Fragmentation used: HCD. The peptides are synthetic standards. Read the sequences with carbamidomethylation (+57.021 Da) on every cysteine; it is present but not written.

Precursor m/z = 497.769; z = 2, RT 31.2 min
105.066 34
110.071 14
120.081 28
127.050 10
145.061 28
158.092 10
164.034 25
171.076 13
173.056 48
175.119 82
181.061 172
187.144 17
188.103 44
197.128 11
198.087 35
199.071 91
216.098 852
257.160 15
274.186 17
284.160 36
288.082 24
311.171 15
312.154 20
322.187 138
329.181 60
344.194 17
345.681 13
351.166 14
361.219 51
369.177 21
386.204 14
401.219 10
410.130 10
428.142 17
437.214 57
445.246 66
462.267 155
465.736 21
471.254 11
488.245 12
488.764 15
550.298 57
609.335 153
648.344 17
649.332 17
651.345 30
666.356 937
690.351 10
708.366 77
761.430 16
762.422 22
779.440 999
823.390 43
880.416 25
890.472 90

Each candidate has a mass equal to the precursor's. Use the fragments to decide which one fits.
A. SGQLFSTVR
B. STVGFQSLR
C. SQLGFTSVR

Choice C (SQLGFTSVR). Matching the b and y ions to the spectrum gives 6 for A, 1 for B and 10 for C.

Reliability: very high
Labelled peaks:
175.12 y1
274.19 y2
361.22 y3
462.27 y4
609.34 y5
666.36 y6
779.44 y7
216.10 b2
329.18 b3
386.20 b4
158.09 y1-NH3
257.16 y2-NH3
344.19 y3-NH3
648.34 y6-H2O
649.33 y6-NH3
761.43 y7-H2O
890.47 y8-NH3
198.09 b2-H2O
199.07 b2-NH3
311.17 b3-H2O
312.15 b3-NH3
369.18 b4-NH3
188.10 a2
488.76 precursor-H2O^2
120.08 Imm-F